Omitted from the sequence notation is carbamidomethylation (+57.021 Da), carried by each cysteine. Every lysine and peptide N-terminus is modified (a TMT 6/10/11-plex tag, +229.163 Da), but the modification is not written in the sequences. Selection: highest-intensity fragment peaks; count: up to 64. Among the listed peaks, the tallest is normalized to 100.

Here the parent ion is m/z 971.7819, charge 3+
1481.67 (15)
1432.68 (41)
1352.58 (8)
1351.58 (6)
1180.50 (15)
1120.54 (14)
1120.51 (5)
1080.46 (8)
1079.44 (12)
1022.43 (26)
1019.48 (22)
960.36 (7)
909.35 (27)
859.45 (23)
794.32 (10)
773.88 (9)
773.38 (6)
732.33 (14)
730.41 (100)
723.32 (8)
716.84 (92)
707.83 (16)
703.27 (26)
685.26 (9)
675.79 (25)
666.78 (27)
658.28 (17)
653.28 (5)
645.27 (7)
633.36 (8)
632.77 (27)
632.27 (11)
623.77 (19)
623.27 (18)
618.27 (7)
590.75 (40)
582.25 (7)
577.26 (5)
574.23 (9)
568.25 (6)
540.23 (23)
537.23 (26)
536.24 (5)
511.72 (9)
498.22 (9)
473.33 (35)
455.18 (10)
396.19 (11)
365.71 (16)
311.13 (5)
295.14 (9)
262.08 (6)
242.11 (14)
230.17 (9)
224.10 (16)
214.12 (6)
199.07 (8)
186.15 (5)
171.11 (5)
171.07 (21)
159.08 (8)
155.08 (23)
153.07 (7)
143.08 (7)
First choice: CM[Oxidation]PCDIGTTSLPGSATCEPCPK
Confidence: secure
Competing matches: none in contention
Modified residues: oxidation on M2
Monoisotopic mass: 2912.3252 Da
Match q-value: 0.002
Source protein: Tyrosine-protein kinase ephrin type A/B receptor-like domain-containing protein (HaLaN_07471, A0A699YP47)
Location: 350-371
Measured neutral mass: 2912.324 Da
Order not fixed by the main ion series: C1-M2, P3-C4, T9-S10, P12-A15, P21-K22
What each peak is: 730.41 [y4], 716.84 [y11++], 1432.68 [y11], 473.33 [y2], 909.35 [b5], 537.23 [b2], 1022.43 [b6], 859.45 [y5], 155.08 [internal-PG], 1019.48 [y6], 365.71 [y4++], 707.83 [y11-H2O++], 224.10 [internal-PGS-H2O], 1180.50 [b8], 1481.67 [b11], 242.11 [internal-PGS], 1120.54 [y7], 1079.44 [b7], 794.32 [b4], 773.88 [y12++ M+1], 574.23 [internal-PGSATC], 159.08 [internal-GT], 633.36 [y3], 262.08 [internal-TC], 773.38 [y12++], 171.11 [internal-IG]

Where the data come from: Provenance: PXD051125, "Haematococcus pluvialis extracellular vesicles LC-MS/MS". The sample: organism: Haematococcus pluvialis; material: extracellular vesicles from culture medium; treatment: high light (350 µmol/m2/s) and sodium acetate (45 mM) stress; extract: exosome protein extraction kit, tryptic peptides; method: TMT labelling, HPLC fractionation, LC-MS/MS. Digestion was done with trypsin.